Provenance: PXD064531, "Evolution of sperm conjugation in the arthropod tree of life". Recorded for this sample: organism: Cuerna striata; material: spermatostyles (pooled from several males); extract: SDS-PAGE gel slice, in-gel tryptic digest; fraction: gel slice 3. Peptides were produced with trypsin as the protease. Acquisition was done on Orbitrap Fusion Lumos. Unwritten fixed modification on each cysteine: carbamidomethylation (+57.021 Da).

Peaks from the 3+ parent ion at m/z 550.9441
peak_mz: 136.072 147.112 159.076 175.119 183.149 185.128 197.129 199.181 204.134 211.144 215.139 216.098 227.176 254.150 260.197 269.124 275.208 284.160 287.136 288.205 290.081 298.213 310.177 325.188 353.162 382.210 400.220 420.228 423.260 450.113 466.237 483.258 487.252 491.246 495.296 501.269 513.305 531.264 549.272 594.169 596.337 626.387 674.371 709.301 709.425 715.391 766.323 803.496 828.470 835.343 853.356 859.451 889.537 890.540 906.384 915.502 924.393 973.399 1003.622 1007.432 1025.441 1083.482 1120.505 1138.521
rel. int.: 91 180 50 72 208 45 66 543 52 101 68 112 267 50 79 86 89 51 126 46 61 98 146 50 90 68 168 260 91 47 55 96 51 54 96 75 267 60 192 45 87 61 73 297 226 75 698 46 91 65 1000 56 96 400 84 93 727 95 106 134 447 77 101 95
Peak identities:
m/z 147.112: y1 +K
m/z 260.197: y2 +I
m/z 420.228: y3 +C
m/z 549.272: y4 +E
m/z 709.301: y5 +C
m/z 766.323: y6 +G
m/z 853.356: y7 +S
m/z 924.393: y8 +A
m/z 1025.441: y9 +T
m/z 1138.521: y10 +L
m/z 227.176: b2 +II
m/z 298.213: b3 +A
m/z 513.305: b5 +SQ
m/z 626.387: b6 +L
m/z 531.264: y4-18
m/z 835.343: y7-18
m/z 906.384: y8-18
m/z 1007.432: y9-18
m/z 1120.505: y10-18
m/z 495.296: b5-18
m/z 709.425: b7-18
m/z 199.181: a2
m/z 159.076: internal AS
m/z 185.128: internal IA
m/z 197.129: internal LT-18
m/z 215.139: internal LT
m/z 216.098: internal SQ
m/z 269.124: internal ASQ-18
m/z 287.136: internal ASQ
m/z 290.081: internal CE
m/z 400.220: internal IASQ
m/z 450.113: internal CEC
Candidate: IIASQLTASGCECIK
Estimated probability: 99%
Elemental formula: C68H119N19O24S2; Calculated mass: 1649.8117 Da; Matched intensity: 70%; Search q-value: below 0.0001